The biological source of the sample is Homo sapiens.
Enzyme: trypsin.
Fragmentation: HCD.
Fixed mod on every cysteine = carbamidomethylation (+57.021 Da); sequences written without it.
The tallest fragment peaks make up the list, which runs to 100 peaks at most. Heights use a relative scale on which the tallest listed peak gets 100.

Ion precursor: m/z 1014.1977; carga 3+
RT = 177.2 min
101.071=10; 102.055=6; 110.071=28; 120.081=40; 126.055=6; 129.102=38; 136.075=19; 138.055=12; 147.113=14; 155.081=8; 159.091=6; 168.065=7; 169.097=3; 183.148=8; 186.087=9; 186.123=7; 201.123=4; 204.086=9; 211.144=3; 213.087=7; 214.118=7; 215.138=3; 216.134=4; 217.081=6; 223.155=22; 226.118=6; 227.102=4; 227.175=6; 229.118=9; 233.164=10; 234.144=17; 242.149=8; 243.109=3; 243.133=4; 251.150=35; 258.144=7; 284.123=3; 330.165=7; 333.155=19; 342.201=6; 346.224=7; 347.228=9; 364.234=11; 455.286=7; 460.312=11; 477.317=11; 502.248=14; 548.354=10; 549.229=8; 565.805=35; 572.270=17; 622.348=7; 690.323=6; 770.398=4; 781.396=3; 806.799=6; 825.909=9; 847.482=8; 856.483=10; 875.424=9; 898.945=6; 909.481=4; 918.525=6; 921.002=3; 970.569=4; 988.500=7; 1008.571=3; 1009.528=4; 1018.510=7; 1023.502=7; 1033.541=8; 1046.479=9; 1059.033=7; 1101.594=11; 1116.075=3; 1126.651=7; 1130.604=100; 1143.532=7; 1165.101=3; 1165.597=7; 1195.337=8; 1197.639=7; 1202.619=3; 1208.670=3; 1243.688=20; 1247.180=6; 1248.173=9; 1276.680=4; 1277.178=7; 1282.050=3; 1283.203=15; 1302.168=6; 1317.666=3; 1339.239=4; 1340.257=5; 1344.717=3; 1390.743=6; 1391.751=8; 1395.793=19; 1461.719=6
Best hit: LFKNQEDLLSEFGQFLPDANSSVLLSK at M+1 (90%)
Chemical formula: C138H215N33O44
Cleavages seen: 14 of 26
Protein: Paired amphipathic helix protein Sin3a (SIN3A, Q96ST3)
Location: 365-391
Taxon: Homo sapiens
Measured neutral mass: 3039.571 Da (M+1 peak)
Ions assigned:
* 101.071 = imm. Q
* 102.055 = imm. E
* 120.081 = imm. F
* 129.102 = y1-H2O
* 147.113 = y1
* 186.123 = b3-H2O²⁺
* 216.134 = y2-H2O
* 233.164 = a2
* 234.144 = y2
* 284.123 = int PDA
* 330.165 = int LSE
* 333.155 = int FGQ
* 342.201 = int DLL
* 347.228 = y3
* 460.312 = y4
* 565.805 = y11²⁺
* 622.348 = y12²⁺
* 847.482 = y8
* 875.424 = b7
* 898.945 = b15²⁺
* 918.525 = y9
* 988.500 = b8
* 1033.541 = y10
* 1101.594 = b9
* 1130.604 = y11
* 1243.688 = y12
* 1317.666 = b11
* 1390.743 = y13
* 1391.751 = y13 13C